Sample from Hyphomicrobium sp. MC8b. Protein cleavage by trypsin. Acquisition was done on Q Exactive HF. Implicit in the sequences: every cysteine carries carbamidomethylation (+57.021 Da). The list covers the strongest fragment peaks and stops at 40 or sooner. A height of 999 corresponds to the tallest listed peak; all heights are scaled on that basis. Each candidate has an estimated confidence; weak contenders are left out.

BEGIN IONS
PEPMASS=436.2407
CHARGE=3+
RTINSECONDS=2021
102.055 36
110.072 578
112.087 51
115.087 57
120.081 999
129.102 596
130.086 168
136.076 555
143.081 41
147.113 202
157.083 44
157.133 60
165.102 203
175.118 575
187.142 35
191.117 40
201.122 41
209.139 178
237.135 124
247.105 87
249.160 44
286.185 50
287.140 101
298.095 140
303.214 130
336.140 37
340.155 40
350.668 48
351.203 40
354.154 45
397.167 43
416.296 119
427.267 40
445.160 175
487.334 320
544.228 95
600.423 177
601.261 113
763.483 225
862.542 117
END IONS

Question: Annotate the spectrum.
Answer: 175.118 y1 +R; 303.214 y2 +K; 416.296 y3 +L; 487.334 y4 +A; 600.423 y5 +L; 763.483 y6 +Y; 862.542 y7 +V; 445.160 b3 +FCH; 544.228 b4 +V; 354.154 b5++ +Y; 286.185 y2-NH3; 209.139 int(HV-CO); 237.135 int(HV); 298.095 int(CH); 397.167 int(CHV); 110.072 Imm-H; 112.087 Imm-R-NH3; 120.081 Imm-F; 136.076 Imm-Y

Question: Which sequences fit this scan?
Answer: FCHVYLALKR (high)